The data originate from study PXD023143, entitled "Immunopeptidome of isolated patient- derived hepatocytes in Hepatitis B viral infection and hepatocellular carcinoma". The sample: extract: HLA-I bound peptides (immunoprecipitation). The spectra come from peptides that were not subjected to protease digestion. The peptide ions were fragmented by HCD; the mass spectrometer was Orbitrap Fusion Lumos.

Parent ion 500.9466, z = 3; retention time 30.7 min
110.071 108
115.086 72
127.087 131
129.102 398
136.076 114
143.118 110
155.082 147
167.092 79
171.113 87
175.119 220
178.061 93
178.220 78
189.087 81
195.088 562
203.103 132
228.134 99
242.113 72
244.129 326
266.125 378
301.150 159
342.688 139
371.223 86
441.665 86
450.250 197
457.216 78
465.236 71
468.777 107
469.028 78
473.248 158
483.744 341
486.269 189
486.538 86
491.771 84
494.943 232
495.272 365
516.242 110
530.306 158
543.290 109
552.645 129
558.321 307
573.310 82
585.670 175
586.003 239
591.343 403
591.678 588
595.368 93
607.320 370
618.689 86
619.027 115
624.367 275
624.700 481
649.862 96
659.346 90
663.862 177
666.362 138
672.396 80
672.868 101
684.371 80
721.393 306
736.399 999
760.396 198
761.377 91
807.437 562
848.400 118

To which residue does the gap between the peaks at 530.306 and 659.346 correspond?
The separation is 129.040, consistent with glutamate (E) at residue mass 129.043.

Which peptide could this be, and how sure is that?
RVRSLETENAGLR
Certainty: 99%

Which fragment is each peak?
175.119	y1
371.223	b6²⁺
486.269	b8²⁺
494.943	precursor-H2O³⁺
495.272	precursor-NH3³⁺
530.306	y5
543.290	b9²⁺
595.368	b5-NH3
607.320	b11²⁺
659.346	y6
663.862	b12²⁺
672.868	y12²⁺
760.396	y7